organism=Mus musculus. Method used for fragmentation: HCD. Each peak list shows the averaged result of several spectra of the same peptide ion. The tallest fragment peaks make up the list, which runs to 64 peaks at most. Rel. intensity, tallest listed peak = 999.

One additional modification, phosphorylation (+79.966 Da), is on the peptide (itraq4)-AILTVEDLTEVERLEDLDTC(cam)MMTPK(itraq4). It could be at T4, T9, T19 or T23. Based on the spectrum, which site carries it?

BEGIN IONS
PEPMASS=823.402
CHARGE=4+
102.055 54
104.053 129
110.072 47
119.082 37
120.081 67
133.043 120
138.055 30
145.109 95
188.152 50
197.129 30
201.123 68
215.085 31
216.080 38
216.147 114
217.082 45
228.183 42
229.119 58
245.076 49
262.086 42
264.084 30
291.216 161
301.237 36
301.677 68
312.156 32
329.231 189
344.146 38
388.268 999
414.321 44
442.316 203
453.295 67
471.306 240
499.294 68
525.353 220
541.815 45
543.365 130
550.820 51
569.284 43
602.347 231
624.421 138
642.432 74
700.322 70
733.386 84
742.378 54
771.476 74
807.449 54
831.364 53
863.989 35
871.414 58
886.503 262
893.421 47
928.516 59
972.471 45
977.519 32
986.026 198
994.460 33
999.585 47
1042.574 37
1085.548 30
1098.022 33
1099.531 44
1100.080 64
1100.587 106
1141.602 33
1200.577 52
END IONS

Judged by y3 at 569.284, y4 at 700.322 and y5 at 831.364, the fit is to T23 and not to T19. The observation of y4 at 700.322, b16 2+ at 986.026 and b18 2+ at 1100.080 is consistent with T23 and inconsistent with T9. The ion evidence from b4 at 543.365, b7 at 886.503 and b16 2+ at 986.026 matches a modified T23 and not a modification on T4. The modification lies on T23, hence (itraq4)-AILTVEDLTEVERLEDLDTC(cam)MMT(ph)PK(itraq4).

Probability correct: 0.99
Ion assignments: {"388.268": "y2", "886.503": "b7", "471.306": "y3-H3PO4", "602.347": "y4-H3PO4", "525.353": "b4-H2O", "442.316": "b3", "986.026": "b16 2+", "329.231": "b2", "291.216": "y1", "624.421": "b5-H2O", "543.365": "b4", "104.053": "imm(M)", "133.043": "imm(C(cam))", "216.147": "b1", "1100.587": "b18 2+ iso1", "145.109": "tag ion", "733.386": "y5-H3PO4", "642.432": "b5", "771.476": "b6", "700.322": "y4", "201.123": "internal-TV", "301.677": "y4-H3PO4 2+", "1100.080": "b18 2+", "928.516": "b15 2+", "229.119": "internal-VE", "807.449": "b13 2+", "102.055": "imm(E)", "831.364": "y5", "188.152": "a1", "245.076": "internal-ED", "893.421": "y6-H3PO4", "999.585": "b8", "217.082": "internal-DT", "414.321": "a3", "569.284": "y3", "262.086": "internal-TC(cam)", "344.146": "internal-VED", "1042.574": "b17 2+", "301.237": "a2", "863.989": "b14 2+", "1141.602": "b19-H2O 2+", "994.460": "y7-H3PO4", "977.519": "b16-NH3 2+"}